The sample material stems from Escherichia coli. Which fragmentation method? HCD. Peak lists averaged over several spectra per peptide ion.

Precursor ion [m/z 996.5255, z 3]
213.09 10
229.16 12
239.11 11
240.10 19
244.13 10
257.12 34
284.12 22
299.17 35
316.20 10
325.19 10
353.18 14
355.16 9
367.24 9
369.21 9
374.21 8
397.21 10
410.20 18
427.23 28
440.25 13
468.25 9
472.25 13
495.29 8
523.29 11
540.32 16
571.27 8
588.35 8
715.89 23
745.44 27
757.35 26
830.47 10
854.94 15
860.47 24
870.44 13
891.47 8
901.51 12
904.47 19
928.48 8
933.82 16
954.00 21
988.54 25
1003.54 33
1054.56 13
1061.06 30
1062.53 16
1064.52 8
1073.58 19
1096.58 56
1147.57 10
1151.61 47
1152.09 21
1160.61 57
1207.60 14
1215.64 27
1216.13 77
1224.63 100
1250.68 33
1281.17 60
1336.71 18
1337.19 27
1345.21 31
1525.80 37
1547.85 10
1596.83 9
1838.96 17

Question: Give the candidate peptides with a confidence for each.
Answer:
- GLQQIQQADVVVYDRLVSDDIMNLVR (very strong, 99%)

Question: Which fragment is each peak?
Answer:
745.44 → y6
860.47 → y7 +D
1062.53 → y9 +SD
715.89 → y12(2+) +RLV
854.94 → y14(2+) +YD
904.47 → y15(2+) +V
954.00 → y16(2+) +V
1003.54 → y17(2+) +V
1061.06 → y18(2+) +D
1096.58 → y19(2+) +A
1160.61 → y20(2+) +Q
1224.63 → y21(2+) +Q
1281.17 → y22(2+) +I
1345.21 → y23(2+) +Q
299.17 → b3 +GLQ
427.23 → b4 +Q
540.32 → b5 +I
1151.61 → y20-H2O(2+)
1152.09 → y20-NH3(2+)
1215.64 → y21-H2O(2+)
1216.13 → y21-NH3(2+)
1336.71 → y23-NH3(2+)
410.20 → b4-NH3
523.29 → b5-NH3
257.12 → int(QQ)
472.25 → int(IMNL)
1337.19 → y23-NH3(2+) iso1

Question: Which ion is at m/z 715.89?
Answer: That's y12(2+) at m/z 715.89, in other words the last 12 residues (RLVSDDIMNLVR), charge 2+.